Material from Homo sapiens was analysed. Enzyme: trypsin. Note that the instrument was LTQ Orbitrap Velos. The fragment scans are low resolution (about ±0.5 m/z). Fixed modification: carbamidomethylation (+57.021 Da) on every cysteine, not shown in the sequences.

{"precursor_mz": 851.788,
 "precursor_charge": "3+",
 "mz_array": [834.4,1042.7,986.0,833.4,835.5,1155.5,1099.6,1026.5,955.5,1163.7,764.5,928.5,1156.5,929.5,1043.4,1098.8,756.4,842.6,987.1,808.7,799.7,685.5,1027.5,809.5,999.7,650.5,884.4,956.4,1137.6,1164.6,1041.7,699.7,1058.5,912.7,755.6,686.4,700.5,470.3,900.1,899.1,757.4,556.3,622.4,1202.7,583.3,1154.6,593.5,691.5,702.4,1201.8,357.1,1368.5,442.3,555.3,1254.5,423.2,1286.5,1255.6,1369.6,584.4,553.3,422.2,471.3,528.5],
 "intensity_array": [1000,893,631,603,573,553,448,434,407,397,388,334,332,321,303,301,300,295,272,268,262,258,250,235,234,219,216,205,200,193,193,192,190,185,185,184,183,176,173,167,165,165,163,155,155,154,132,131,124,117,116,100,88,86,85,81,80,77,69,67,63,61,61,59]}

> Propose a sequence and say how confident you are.
GAVEIIFK[+4.0251]GHENVEAAQAEYIEK[+4.0251]
Assignment confidence: 99%

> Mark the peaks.
y4 at 556.3, y6 at 756.4, y7 at 884.4, y8 at 955.5, y9 at 1026.5, y10 at 1155.5, y11 at 1254.5, y12 at 1368.5, y16^2 at 912.7, y17^2 at 986.0, y18^2 at 1042.7, y19^2 at 1098.8, y20^2 at 1163.7, b4 at 357.1, b5 at 470.3, b6 at 583.3, b11^2 at 593.5, b12^2 at 650.5, b14^2 at 764.5, b19^2 at 999.7, y20-H2O^2 at 1154.6, b14-H2O^2 at 755.6, a5 at 442.3, a6 at 555.3, a7 at 702.4, b21^2 or y10-H2O at 1137.6, b5+i at 471.3, y6+i at 757.4, y8+i at 956.4, y9+i at 1027.5, y10+i at 1156.5, y11+i at 1255.6, y12+i at 1369.6

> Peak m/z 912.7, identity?
Ion y16^2 is the peak at m/z 912.7: the last 16 residues (KGHENVEAAQAEYIEK), charge 2+.

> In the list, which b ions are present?
b4, b5, b6, b11, b12, b14 and b19.